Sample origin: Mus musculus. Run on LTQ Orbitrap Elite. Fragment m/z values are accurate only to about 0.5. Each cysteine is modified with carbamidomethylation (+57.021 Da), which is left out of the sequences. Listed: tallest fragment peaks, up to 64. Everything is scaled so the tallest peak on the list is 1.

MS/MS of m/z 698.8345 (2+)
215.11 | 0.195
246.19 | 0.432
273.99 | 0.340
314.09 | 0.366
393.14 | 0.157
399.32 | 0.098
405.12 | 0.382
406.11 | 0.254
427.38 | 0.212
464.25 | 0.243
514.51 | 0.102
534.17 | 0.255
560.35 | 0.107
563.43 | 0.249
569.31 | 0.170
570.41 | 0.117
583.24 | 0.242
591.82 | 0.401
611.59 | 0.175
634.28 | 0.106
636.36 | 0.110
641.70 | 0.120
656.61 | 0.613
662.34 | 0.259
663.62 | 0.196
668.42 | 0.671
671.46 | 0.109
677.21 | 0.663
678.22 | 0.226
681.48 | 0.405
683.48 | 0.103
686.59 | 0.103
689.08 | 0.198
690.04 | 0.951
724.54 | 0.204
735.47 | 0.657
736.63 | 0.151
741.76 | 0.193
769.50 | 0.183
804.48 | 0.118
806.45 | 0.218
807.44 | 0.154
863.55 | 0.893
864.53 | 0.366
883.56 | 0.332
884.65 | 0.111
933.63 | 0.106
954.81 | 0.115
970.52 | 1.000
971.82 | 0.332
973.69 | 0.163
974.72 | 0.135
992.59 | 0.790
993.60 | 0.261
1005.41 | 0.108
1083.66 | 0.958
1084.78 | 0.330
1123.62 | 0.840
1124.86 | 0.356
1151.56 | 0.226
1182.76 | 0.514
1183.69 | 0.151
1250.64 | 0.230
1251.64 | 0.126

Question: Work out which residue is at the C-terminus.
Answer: It is lysine (K).

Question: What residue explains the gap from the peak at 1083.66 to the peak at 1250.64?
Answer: Observed difference: 166.98. Matching residue: serine (S) with phosphorylation. Residue mass: 167.00.

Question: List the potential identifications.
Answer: (ac)-DAHKKGGSFLS(ph)K [fairly high]

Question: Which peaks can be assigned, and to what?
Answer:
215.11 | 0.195 [none]
246.19 | 0.432 [none]
273.99 | 0.340 [none]
314.09 | 0.366 [y2+]
393.14 | 0.157 [none]
399.32 | 0.098 [none]
405.12 | 0.382 [none]
406.11 | 0.254 [none]
427.38 | 0.212 [y3+]
464.25 | 0.243 [none]
514.51 | 0.102 [none]
534.17 | 0.255 [none]
560.35 | 0.107 [none]
563.43 | 0.249 [y5-H3PO4+]
569.31 | 0.170 [none]
570.41 | 0.117 [none]
583.24 | 0.242 [none]
591.82 | 0.401 [none]
611.59 | 0.175 [none]
634.28 | 0.106 [none]
636.36 | 0.110 [none]
641.70 | 0.120 [none]
656.61 | 0.613 [none]
662.34 | 0.259 [b6-NH3+]
663.62 | 0.196 [none]
668.42 | 0.671 [none]
671.46 | 0.109 [none]
677.21 | 0.663 [y7-H3PO4+]
678.22 | 0.226 [y7-H3PO4+ iso1]
681.48 | 0.405 [none]
683.48 | 0.103 [none]
686.59 | 0.103 [none]
689.08 | 0.198 [none]
690.04 | 0.951 [parent-H2O++]
724.54 | 0.204 [none]
735.47 | 0.657 [none]
736.63 | 0.151 [none]
741.76 | 0.193 [none]
769.50 | 0.183 [none]
804.48 | 0.118 [none]
806.45 | 0.218 [b8-NH3+]
807.44 | 0.154 [none]
863.55 | 0.893 [none]
864.53 | 0.366 [none]
883.56 | 0.332 [none]
884.65 | 0.111 [none]
933.63 | 0.106 [y9-H3PO4+]
954.81 | 0.115 [none]
970.52 | 1.000 [b9+]
971.82 | 0.332 [none]
973.69 | 0.163 [none]
974.72 | 0.135 [none]
992.59 | 0.790 [none]
993.60 | 0.261 [none]
1005.41 | 0.108 [none]
1083.66 | 0.958 [b10+]
1084.78 | 0.330 [b10+ iso1]
1123.62 | 0.840 [none]
1124.86 | 0.356 [none]
1151.56 | 0.226 [y10-NH3+]
1182.76 | 0.514 [none]
1183.69 | 0.151 [none]
1250.64 | 0.230 [b11+]
1251.64 | 0.126 [b11+ iso1]

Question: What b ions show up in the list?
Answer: b9, b10 and b11.

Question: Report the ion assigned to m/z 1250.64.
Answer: mz=1250.64; ion=b11+; description=the first 11 residues (DAHKKGGSFLS), charge 1+

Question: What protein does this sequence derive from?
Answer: Fibrous sheath-interacting protein 2 (Fsip2, A2ARZ3), residues 5226 to 5237.

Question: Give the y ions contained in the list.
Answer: y2 and y3.